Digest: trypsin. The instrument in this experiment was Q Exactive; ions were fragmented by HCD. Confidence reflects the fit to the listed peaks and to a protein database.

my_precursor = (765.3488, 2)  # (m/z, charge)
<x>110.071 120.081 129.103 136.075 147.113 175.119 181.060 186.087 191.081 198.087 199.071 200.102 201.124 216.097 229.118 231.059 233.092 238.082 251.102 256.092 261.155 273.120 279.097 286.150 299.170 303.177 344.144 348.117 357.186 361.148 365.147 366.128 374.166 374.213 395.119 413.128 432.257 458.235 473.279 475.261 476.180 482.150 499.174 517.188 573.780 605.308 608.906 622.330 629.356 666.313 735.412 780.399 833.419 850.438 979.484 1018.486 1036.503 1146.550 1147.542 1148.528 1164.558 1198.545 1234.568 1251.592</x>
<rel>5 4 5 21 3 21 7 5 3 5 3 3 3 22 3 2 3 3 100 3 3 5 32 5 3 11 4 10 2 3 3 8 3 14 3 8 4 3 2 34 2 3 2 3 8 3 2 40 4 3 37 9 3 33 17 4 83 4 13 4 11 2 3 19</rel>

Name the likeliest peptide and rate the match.
DYSQGEDLFTAQR [99%]

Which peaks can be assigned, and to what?
120.081 = imm(F), 136.075 = imm(Y), 175.119 = y1+, 186.087 = int. QG, 198.087 = int. SQ-H2O, 200.102 = int. AQ, 201.124 = int. DL-CO, 216.097 = int. SQ, 229.118 = int. DL, 251.102 = a2+, 273.120 = int. SQG, 279.097 = b2+, 286.150 = y2-NH3+, 303.177 = y2+, 348.117 = b3-H2O+, 357.186 = y3-NH3+, 366.128 = b3+, 374.213 = y3+, 458.235 = y4-NH3+, 475.261 = y4+, 476.180 = b4-H2O+, 573.780 = y10-H2O++, 605.308 = y5-NH3+, 622.330 = y5+, 735.412 = y6+, 833.419 = y7-NH3+, 850.438 = y7+, 979.484 = y8+, 1018.486 = y9-H2O+, 1036.503 = y9+, 1146.550 = y10-H2O+, 1147.542 = y10-NH3+, 1164.558 = y10+, 1234.568 = y11-NH3+, 1251.592 = y11+

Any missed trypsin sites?
There are none.